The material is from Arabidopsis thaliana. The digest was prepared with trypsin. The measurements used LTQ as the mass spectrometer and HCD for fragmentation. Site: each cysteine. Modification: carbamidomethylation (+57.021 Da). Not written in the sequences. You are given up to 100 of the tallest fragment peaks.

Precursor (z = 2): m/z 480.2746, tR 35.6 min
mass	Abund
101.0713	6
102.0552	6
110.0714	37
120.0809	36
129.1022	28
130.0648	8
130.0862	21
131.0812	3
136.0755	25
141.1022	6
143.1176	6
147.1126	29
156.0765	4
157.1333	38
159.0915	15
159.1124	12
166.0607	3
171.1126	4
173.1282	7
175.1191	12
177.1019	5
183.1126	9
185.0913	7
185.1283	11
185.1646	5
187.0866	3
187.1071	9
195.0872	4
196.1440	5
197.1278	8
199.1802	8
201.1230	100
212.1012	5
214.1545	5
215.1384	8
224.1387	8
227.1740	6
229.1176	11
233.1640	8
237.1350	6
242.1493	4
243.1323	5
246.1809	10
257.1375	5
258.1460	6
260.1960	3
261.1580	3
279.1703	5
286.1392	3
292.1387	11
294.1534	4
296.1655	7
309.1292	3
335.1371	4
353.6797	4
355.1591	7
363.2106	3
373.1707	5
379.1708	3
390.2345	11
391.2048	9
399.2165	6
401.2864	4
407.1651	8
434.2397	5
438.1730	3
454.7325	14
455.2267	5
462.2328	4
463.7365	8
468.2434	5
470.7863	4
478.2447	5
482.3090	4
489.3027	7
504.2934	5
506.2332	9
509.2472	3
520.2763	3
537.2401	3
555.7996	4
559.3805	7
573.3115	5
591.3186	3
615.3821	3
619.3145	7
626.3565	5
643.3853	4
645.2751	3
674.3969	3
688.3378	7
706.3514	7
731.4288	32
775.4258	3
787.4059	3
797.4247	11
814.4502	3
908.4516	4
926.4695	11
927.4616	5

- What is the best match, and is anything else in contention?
  DLGDLSIVK (prob. 98%)

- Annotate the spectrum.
  129.1022 -> y1-H2O, 130.0862 -> y1-NH3, 147.1126 -> y1, 201.1230 -> a2, 215.1384 -> y4-NH3^2+, 229.1176 -> b2, 246.1809 -> y2, 258.1460 -> a3, 286.1392 -> b3, 373.1707 -> internal-GDLS, 559.3805 -> y5, 731.4288 -> y7
Probable co-eluting peptide: DPGHVLSVAIEGNHVGSVK/4 at m/z 479.51, with 390.2345 -> y4, 407.1651 -> b4, 489.3027 -> y5, 506.2332 -> b5, 619.3145 -> b6, 626.3565 -> y6, 706.3514 -> b7, 797.4247 -> y8, 926.4695 -> y9